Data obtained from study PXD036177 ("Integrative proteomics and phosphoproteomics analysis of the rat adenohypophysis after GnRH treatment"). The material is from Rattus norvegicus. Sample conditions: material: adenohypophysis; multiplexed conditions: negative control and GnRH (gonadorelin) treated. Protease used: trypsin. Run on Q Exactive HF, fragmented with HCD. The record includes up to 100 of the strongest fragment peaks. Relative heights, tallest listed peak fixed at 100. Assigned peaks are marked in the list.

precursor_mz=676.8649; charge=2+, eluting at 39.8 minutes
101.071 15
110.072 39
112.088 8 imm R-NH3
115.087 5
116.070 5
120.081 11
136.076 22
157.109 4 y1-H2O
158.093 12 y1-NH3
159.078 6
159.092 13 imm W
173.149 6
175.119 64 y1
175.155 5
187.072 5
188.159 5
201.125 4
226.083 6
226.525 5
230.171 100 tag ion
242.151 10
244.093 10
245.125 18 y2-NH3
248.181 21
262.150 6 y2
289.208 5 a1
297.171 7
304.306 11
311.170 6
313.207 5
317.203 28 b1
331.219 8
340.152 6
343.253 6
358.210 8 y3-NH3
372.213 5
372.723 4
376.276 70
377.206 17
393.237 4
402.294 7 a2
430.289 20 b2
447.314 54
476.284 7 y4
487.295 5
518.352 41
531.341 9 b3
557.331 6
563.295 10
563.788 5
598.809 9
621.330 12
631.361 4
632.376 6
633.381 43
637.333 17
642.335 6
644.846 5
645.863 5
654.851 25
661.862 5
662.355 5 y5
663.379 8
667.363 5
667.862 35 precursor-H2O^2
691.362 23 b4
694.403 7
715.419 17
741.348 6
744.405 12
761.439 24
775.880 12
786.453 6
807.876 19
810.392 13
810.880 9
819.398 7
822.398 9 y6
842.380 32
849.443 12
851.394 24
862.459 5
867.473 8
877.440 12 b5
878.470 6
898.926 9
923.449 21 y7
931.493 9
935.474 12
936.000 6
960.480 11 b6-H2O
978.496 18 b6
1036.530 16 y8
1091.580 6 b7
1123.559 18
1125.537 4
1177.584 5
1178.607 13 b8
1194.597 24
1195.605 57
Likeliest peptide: (tmt)-SITC(cam)WTLSR
Confidence: 99%
Alternative assignments: none in contention
PTMs: a TMT 6/10/11-plex tag on the N-terminus and carbamidomethylation on C4
Calculated monoisotopic mass: 1351.7121 Da
Cleavages seen: 8 of 8
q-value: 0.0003
Neutral mass: 1351.715 Da
Order not shown by the fragments: none